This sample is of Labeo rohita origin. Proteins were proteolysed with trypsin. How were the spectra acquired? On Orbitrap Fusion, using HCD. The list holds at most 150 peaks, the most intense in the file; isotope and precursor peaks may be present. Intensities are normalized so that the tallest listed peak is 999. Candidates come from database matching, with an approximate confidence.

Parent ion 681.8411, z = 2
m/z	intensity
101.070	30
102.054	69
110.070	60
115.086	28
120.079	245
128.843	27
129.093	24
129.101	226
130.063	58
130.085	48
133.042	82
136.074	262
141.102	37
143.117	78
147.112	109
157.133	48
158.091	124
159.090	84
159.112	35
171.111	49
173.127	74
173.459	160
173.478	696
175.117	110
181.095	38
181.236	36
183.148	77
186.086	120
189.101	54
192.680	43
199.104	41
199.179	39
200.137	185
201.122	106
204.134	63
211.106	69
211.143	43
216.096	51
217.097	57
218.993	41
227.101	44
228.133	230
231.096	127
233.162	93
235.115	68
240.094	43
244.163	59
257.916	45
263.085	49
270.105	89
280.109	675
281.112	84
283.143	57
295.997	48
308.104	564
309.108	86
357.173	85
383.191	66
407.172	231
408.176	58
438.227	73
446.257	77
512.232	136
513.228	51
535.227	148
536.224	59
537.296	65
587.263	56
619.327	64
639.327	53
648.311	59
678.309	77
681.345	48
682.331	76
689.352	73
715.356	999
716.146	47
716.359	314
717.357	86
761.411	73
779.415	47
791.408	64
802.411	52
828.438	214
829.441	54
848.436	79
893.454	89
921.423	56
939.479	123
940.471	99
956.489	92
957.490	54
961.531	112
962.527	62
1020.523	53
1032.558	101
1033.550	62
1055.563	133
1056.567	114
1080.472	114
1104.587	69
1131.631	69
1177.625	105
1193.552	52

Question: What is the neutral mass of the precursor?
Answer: That works out to 1361.668 Da: (m/z − 1.00728) × 2.

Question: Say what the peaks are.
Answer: 147.112 -> y1 +K, 204.134 -> y2 +G, 446.257 -> y4 +IE, 715.356 -> y7 +PGD, 828.438 -> y8 +I, 956.489 -> y9 +Q, 1055.563 -> y10 +V, 308.104 -> b2 +C[Carbamidomethyl]F, 407.172 -> b3 +V, 535.227 -> b4 +Q, 648.311 -> b5 +I, 129.101 -> y1-H2O, 130.085 -> y1-NH3, 939.479 -> y9-NH3, 133.042 -> a1, 280.109 -> a2, 270.105 -> internal PGD, 383.191 -> internal IPGD, 512.232 -> internal PGDIE, 101.070 -> imm(Q), 102.054 -> imm(E), 120.079 -> imm(F), 281.112 -> a2 M+1, 309.108 -> b2 M+1, 408.176 -> b3 M+1, 716.359 -> y7 M+1, 717.357 -> y7 M+2, 829.441 -> y8 M+1, 957.490 -> y9 M+1, 1056.567 -> y10 M+1

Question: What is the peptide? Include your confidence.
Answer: C[Carbamidomethyl]FVQIPGDIEGK
Confidence: confident, 99%